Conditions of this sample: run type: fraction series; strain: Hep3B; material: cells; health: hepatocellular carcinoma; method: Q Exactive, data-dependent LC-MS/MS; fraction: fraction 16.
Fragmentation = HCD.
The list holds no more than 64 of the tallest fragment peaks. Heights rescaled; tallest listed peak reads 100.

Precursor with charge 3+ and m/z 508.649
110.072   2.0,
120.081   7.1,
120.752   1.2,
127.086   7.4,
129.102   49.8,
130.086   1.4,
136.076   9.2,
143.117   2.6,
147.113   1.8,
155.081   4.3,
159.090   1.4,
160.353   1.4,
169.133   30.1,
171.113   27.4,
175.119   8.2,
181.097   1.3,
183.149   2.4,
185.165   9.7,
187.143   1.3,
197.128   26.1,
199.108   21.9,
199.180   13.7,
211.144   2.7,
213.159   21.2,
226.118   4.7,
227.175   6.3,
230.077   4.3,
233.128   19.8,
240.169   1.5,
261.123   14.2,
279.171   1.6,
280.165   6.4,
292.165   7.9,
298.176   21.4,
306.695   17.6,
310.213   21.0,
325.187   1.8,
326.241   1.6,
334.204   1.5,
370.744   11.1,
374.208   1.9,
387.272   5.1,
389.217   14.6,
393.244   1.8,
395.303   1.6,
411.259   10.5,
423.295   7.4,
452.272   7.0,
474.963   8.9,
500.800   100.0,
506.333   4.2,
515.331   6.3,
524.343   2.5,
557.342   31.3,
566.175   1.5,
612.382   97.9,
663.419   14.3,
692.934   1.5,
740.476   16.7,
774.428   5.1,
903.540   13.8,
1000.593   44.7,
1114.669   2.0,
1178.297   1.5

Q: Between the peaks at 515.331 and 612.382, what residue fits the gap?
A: It works out to 97.051, which fits proline (P) (residue mass 97.053).

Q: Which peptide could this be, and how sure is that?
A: TPVLLPYKPQVIR [0.99]

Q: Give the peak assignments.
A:
136.076 Imm-Y
169.133 internal-PV-CO
171.113 a2
175.119 y1
181.097 b2-H2O
183.149 internal-LP-CO
185.165 internal-VL-CO
197.128 internal-PV
199.108 b2
199.180 internal-LL-CO
211.144 internal-LP
213.159 internal-VL
226.118 internal-PQ
227.175 internal-LL
233.128 internal-PY-CO
261.123 internal-PY
280.165 b3-H2O
292.165 internal-YK
298.176 b3
306.695 y5 2+
310.213 internal-PVL
325.187 internal-PQV
326.241 internal-VLL
370.744 y6 2+
374.208 internal-LPY
387.272 y3
389.217 internal-PYK
411.259 b4
423.295 internal-PVLL
452.272 y7 2+
474.963 y12 3+
500.800 y8 2+
506.333 b5-H2O
515.331 y4
524.343 b5
557.342 y9 2+
612.382 y5
663.419 y11 2+
740.476 y6
903.540 y7
1000.593 y8